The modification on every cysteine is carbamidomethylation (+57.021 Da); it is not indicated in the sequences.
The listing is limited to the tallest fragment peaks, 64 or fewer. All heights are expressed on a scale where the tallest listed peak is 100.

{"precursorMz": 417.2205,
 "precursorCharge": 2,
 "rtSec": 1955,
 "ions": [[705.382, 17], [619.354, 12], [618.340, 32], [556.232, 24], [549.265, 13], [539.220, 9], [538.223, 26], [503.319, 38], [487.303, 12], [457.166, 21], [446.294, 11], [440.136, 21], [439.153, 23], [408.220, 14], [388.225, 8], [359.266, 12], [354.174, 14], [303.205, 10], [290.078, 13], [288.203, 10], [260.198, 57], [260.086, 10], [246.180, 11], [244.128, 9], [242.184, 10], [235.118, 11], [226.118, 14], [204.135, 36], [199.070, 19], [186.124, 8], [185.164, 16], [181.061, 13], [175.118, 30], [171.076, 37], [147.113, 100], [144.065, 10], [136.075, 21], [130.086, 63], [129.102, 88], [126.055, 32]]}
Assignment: QSDGSVLK - 99%
Calculated monoisotopic mass: 832.4290 Da | Share of listed intensity explained: 58% | Bonds covered: 7 of 7 | Order not shown by the fragments: none
Peak labels:
m/z 147.113: y1+
m/z 260.198: y2+
m/z 359.266: y3+
m/z 446.294: y4+
m/z 503.319: y5+
m/z 618.340: y6+
m/z 705.382: y7+
m/z 129.102: y1-H2O+
m/z 130.086: y1-NH3+
m/z 242.184: y2-H2O+
m/z 199.070: b2-NH3+
m/z 457.166: b5-H2O+
m/z 556.232: b6-H2O+
m/z 408.220: p-H2O++
m/z 226.118: internal GSV-H2O
m/z 244.128: internal GSV
m/z 260.086: internal SDG

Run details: The sample is from Rattus norvegicus. Proteolysis was carried out with trypsin. For these measurements the instrument was Q Exactive.